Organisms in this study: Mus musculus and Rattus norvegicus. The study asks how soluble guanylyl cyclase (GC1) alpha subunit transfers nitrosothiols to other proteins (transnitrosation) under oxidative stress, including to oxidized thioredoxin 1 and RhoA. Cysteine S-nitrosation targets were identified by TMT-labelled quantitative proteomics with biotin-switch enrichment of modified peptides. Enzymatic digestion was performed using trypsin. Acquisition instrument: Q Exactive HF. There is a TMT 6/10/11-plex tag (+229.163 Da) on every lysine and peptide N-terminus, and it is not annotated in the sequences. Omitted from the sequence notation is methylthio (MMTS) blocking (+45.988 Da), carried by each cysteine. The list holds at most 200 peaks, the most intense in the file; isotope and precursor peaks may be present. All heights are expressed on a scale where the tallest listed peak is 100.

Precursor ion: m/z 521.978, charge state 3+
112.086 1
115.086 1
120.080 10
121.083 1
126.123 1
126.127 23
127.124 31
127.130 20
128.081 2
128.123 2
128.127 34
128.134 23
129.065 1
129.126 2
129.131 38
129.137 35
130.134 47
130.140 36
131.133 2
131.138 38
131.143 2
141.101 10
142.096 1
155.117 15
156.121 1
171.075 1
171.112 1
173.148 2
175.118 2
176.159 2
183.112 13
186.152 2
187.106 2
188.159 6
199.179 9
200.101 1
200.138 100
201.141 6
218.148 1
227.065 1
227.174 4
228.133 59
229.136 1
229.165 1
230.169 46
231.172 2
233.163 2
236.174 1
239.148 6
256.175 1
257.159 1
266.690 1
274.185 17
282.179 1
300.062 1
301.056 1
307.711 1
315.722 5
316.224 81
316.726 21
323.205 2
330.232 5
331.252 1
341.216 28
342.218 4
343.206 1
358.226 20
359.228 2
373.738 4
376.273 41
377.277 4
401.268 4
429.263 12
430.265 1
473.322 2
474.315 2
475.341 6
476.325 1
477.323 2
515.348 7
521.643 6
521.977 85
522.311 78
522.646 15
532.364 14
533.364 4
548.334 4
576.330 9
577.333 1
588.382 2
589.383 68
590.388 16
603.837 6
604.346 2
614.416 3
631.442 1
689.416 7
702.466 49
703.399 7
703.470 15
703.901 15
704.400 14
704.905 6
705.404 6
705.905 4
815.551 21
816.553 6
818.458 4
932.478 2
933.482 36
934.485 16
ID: QAFLEDVRK
Est. probability: 0.99
Mods: only the fixed ones
Elemental formula: C65[13C]8H120N16[15N]2O19
Calculated mass: 1562.9186 Da
Backbone bonds with an ion: 8 of 8
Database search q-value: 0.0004
Order not shown by the fragments: none
Explained peaks:
112.086 → imm R-NH3
120.080 → imm F
121.083 → imm F isotope
126.123 → tag reporter
126.127 → tag reporter
127.124 → tag reporter
127.130 → tag reporter
128.123 → tag reporter
128.127 → tag reporter
128.134 → tag reporter
129.126 → tag reporter
129.131 → tag reporter
129.137 → tag reporter
130.134 → tag reporter
130.140 → tag reporter
131.133 → tag reporter
131.138 → tag reporter
131.143 → tag reporter
230.169 → whole tag
231.172 → whole tag isotope
266.690 → y2^2
307.711 → y3-NH3^2
316.224 → y3^2
316.726 → y3^2 isotope
330.232 → a1
358.226 → b1
359.228 → b1 isotope
373.738 → y4^2
376.273 → y1
377.277 → y1 isotope
401.268 → a2
429.263 → b2
430.265 → b2 isotope
515.348 → y2-NH3
521.977 → precursor^3
522.311 → precursor^3 isotope
522.646 → precursor^3 2nd isotope
548.334 → a3
576.330 → b3
577.333 → b3 isotope
614.416 → y3-NH3
631.442 → y3
689.416 → b4
818.458 → b5
933.482 → b6
934.485 → b6 isotope